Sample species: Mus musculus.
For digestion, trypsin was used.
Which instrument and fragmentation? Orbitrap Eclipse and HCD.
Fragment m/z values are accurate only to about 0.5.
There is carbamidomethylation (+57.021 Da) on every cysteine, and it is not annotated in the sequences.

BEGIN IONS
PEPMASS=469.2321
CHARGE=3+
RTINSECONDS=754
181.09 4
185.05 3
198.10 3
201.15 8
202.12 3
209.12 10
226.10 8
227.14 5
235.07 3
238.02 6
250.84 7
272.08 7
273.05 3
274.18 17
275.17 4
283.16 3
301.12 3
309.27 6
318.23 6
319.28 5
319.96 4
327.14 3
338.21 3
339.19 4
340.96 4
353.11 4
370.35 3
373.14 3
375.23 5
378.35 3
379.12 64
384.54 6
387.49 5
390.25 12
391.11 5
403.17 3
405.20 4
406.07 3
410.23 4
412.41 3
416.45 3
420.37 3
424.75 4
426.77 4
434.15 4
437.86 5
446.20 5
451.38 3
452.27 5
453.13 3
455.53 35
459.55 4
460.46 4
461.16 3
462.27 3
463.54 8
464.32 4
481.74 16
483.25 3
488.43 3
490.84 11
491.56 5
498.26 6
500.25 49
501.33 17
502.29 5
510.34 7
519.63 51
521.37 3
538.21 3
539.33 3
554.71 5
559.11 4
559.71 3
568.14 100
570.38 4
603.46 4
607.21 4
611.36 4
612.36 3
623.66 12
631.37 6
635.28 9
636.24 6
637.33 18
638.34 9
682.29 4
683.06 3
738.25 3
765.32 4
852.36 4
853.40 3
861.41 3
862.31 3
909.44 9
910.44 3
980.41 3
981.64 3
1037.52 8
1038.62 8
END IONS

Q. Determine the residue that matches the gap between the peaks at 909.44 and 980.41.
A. For a gap of 70.97, the match is alanine (A), with residue mass 71.04.

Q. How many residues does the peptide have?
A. 14 residues long.

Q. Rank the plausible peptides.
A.
  AAEPGAGSQHPEVR	98%

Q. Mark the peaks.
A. 274.18 (y(2)), 403.17 (y(3)), 500.25 (y(4)), 637.33 (y(5)), 765.32 (y(6)), 852.36 (y(7)), 909.44 (y(8)), 455.53 (y(8)²⁺), 980.41 (y(9)), 490.84 (y(9)²⁺), 1037.52 (y(10)), 519.63 (y(10)²⁺), 568.14 (y(11)²⁺), 379.12 (y(11)³⁺), 272.08 (b(3)), 481.74 (y(9)-H2O²⁺), 463.54 (precursor-H2O³⁺), 501.33 (y(4) 13C), 638.34 (y(5) 13C), 910.44 (y(8) 13C)

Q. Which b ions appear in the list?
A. b3.

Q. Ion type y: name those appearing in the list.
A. y2, y3, y4, y5, y6, y7, y8, y9, y10 and y11.

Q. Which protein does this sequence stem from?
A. DNA replication licensing factor MCM6 (Mcm6, P97311), residues 6 to 19.